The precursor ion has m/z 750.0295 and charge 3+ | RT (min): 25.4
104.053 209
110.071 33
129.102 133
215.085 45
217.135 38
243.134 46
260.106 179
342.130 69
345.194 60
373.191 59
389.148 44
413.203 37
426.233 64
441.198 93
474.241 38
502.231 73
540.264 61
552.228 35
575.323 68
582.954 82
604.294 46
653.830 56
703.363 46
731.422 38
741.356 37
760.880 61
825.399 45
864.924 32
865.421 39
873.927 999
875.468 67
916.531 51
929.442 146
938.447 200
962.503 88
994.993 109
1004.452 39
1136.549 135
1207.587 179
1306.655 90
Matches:
1) AGMLEPEDVVAC(+71.04)SGSGVSGAGRK, probability 0.90
Molecular formula: C91H154N28O34S2 | Monoisotopic mass: 2247.0624 Da | Intensity explained: 87% | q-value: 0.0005 | Source protein: N-acetyl-gamma-glutamyl-phosphate reductase (argC, B2UKZ6) | Location: 170-192 | Species: Akkermansia muciniphila | Observed mass: 2247.067 Da
Peak labels:
104.053 209 immonium M
110.071 33 unknown
129.102 133 y1-H2O
215.085 45 unknown
217.135 38 unknown
243.134 46 int(LE)
260.106 179 b3
342.130 69 int(PED)
345.194 60 a4
373.191 59 b4
389.148 44 unknown
413.203 37 unknown
426.233 64 unknown
441.198 93 int(PEDV)
474.241 38 a5
502.231 73 b5
540.264 61 int(PEDVV)
552.228 35 unknown
575.323 68 y6
582.954 82 unknown
604.294 46 y13++
653.830 56 y14++
703.363 46 y15++
731.422 38 y8
741.356 37 unknown
760.880 61 y16++
825.399 45 y17++
864.924 32 y18-H2O++
865.421 39 y18-H2O++ iso1
873.927 999 y18++
875.468 67 y10
916.531 51 unknown
929.442 146 y19-H2O++
938.447 200 y19++
962.503 88 y11
994.993 109 y20++
1004.452 39 unknown
1136.549 135 y12
1207.587 179 y13
1306.655 90 y14

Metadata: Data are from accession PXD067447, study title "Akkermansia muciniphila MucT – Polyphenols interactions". Origin (species): Akkermansia muciniphila ATCC BAA-835. Sample conditions: strain: MucT (ATCC BAA-835); material: cells; medium: basal medium; treatment: vehicle control; time: 12 h. Enzymatic digestion was performed using trypsin. Instrument and fragmentation method: Orbitrap Exploris 480, HCD.